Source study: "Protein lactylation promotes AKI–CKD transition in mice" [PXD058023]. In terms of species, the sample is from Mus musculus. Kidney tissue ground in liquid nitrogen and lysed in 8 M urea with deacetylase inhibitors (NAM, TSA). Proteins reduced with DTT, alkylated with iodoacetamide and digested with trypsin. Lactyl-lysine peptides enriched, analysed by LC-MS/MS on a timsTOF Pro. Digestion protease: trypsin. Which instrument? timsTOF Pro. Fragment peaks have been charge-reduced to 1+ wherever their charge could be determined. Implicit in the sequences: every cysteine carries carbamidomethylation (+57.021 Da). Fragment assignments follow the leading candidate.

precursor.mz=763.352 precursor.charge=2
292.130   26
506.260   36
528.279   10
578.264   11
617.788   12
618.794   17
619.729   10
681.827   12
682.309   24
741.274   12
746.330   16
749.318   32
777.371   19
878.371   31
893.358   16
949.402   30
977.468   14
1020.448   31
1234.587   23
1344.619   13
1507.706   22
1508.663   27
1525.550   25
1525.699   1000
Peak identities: 292.130 b_2 | 506.260 b_3 | 617.788 y_10^2 | 681.827 y_11^2 | 749.318 y_6 | 777.371 b_6 | 878.371 y_7 | 949.402 y_8 | 977.468 b_8 | 1020.448 y_9 | 1234.587 y_10 | 1344.619 y_11-18 | 1525.699 p
Putative peptide: YQK(+86.04)AAEEANMER, high, 90%
Formula: C63H100N18O24S; Share of listed intensity explained: 87%; Cleavages seen: 7 of 11; Organism: Mus musculus; Precursor neutral mass: 1524.689 Da; Order taken from the database: E7-A8, N9-R12